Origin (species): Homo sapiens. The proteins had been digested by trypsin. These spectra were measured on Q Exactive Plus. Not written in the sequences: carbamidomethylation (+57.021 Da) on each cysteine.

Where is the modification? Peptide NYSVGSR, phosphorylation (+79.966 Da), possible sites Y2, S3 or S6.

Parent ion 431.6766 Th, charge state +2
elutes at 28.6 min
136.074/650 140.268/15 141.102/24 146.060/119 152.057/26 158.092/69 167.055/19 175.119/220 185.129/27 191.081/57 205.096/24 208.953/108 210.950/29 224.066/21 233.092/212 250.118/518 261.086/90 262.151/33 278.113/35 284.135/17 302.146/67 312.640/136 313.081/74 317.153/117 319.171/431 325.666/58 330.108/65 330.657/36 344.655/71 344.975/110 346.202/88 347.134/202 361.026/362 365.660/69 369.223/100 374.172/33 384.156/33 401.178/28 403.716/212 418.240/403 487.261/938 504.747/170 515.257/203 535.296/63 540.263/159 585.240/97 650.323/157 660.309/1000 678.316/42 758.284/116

Compatible with b2 at 278.113 and y5 at 585.240: S3. Not compatible: Y2. A fit to y2 at 262.151, y3 at 319.171 and y4 at 418.240 is obtained with S3 and not with S6. So it is S3: NYS(+79.97)VGSR.

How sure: almost certain
Fragment ions:
imm. Y: 136.074
y1-NH3: 158.092
y1: 175.119
a2: 250.118
b2-NH3: 261.086
y2: 262.151
b2: 278.113
y3-NH3: 302.146
y3: 319.171
y6-H3PO4^2: 325.666
b3-H3PO4: 347.134
y4: 418.240
y5-H3PO4: 487.261
y5: 585.240
y6-H3PO4: 650.323